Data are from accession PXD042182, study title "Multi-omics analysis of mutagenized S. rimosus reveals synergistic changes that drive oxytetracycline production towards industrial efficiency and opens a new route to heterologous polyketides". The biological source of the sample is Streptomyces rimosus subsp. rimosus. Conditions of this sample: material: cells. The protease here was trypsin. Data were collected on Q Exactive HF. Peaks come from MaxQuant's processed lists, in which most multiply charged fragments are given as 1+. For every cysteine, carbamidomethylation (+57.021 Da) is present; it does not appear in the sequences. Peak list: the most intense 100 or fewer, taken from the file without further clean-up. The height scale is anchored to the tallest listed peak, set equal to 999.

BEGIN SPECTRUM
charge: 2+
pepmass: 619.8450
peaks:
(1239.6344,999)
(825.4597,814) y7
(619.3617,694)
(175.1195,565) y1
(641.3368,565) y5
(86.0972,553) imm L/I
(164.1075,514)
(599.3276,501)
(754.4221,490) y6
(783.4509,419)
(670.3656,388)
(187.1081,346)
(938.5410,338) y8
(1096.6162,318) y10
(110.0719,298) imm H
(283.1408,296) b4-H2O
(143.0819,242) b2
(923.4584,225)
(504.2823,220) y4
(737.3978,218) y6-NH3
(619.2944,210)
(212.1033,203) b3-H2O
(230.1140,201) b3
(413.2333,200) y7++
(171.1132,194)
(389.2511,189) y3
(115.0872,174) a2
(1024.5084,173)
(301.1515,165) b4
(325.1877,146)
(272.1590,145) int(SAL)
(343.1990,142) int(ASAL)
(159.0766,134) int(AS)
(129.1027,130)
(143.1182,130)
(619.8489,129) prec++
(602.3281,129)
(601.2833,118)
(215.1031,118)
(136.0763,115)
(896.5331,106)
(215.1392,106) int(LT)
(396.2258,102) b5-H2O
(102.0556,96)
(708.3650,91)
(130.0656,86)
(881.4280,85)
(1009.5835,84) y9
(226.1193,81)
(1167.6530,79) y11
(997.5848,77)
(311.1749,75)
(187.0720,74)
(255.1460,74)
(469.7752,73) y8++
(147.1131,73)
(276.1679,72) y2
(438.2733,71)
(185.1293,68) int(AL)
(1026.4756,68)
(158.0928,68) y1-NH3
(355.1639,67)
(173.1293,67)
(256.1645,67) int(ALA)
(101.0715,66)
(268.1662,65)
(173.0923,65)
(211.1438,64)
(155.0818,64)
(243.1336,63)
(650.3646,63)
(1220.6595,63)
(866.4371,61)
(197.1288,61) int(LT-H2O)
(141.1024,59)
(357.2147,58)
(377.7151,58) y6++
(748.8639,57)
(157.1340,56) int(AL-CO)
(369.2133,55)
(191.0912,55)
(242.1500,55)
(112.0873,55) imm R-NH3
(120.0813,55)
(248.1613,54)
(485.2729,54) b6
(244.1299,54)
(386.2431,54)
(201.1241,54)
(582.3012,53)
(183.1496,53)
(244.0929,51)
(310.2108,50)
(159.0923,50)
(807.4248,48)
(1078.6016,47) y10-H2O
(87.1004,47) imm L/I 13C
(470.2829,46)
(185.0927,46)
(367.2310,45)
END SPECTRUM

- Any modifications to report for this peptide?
  None.

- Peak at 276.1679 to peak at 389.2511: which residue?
  Observed 113.0832, residue mass 113.0841, matched to leucine or isoleucine (L/I).

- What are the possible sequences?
  AASALALHDLTR, probability 99%

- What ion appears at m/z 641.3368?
  m/z 641.3368 is due to y5, that is, the last 5 residues (HDLTR), charge 1+.

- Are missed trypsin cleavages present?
  Count: 0.

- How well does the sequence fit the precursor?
  Taking 619.8462 as the calculated m/z, the error equals -2.0 ppm.

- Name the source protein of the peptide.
  Erythronolide synthase, modules 1 and 2 (eryA4, A0ABY3YT70), residues 9140 to 9151.